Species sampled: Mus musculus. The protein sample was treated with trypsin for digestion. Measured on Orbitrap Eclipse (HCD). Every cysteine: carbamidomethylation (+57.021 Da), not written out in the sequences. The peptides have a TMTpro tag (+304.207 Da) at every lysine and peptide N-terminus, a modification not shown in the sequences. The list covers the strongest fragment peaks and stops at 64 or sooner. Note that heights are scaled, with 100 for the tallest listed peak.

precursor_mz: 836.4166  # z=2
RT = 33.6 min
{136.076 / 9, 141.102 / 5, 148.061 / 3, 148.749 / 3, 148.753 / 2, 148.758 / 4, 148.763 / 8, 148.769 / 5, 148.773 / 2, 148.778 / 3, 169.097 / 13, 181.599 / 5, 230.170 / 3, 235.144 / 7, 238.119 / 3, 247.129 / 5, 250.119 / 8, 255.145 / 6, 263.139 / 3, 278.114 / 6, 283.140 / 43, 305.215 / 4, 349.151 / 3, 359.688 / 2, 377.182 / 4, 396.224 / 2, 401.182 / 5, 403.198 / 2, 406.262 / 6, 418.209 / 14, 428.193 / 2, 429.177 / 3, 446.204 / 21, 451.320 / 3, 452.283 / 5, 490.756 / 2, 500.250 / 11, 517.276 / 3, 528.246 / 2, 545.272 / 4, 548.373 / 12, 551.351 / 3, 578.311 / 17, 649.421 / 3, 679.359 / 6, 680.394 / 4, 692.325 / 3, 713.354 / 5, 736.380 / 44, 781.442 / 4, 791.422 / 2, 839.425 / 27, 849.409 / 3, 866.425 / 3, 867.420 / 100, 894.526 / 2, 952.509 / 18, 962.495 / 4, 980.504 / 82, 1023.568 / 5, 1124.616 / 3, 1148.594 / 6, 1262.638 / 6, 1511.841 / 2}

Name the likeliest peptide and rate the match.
{"TGDTGMLPANYVE": "99%"}

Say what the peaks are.
b6 867.42, b7 980.50, b5 736.38, int. PAN 283.14, a6 839.43, int. PANY 446.20, a7 952.51, b3 578.31, int. PA 169.10, Imm-Y 136.08, int. NY-CO 250.12, int. YV-CO 235.14, int. NY 278.11, b4 679.36, b1 406.26, b10 1262.64, b9 1148.59, int. PA-CO 141.10, y2 247.13, whole tag 305.22, b7-H2O 962.50, int. PANYV 545.27, int. NYV 377.18, y6 692.33, b6-H2O 849.41, int. ANY 349.15, y1 148.06, int. YV 263.14, int. LPAN 396.22, int. TGML 403.20

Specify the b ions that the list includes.
b1, b3, b4, b5, b6, b7, b9 and b10.

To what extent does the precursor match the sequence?
+2.4 ppm, based on a calculated m/z of 836.4146.

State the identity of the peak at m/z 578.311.
The ion b3 gives the peak at m/z 578.311; it corresponds to the first 3 residues (TGD), charge 1+.